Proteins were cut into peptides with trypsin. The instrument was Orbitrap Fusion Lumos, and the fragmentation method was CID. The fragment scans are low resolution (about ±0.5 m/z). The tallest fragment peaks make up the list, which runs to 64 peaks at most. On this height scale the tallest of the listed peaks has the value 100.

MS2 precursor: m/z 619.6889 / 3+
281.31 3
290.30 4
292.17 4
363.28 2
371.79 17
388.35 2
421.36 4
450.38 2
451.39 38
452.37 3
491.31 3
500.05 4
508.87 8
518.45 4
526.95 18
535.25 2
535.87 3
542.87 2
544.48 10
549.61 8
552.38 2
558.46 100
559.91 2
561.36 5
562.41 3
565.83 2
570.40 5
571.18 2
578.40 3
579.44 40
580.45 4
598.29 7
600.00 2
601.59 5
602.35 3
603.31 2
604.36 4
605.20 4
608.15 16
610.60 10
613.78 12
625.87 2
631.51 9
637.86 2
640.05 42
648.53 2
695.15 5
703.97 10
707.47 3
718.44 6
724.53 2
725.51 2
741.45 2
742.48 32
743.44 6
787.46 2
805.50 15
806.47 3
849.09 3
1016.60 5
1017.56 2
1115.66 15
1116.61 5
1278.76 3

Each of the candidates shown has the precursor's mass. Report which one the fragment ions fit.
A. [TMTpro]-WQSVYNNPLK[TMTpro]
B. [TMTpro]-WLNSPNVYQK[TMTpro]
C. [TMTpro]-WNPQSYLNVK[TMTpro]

B: [TMTpro]-WLNSPNVYQK[TMTpro]. Per candidate, the matched b and y ions number 5 for A, 15 for B and 4 for C.

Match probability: 0.99
Marked peaks:
ion	m/z
y2(2+)	290.30
y3(2+)	371.79
y4(2+)	421.36
y1	451.39
y1+i	452.37
b1	491.31
b6(2+)	508.87
y6(2+)	526.95
b7(2+)	558.46
y7(2+)	570.40
y2	579.44
y2+i	580.45
b2	604.36
prec-18(3+)	613.78
b8(2+)	640.05
b9(2+)	703.97
b3	718.44
y3-17	725.51
y3	742.48
y3+i	743.44
b4	805.50
b4+i	806.47
b6	1016.60
b6+i	1017.56
b7	1115.66
b7+i	1116.61
b8	1278.76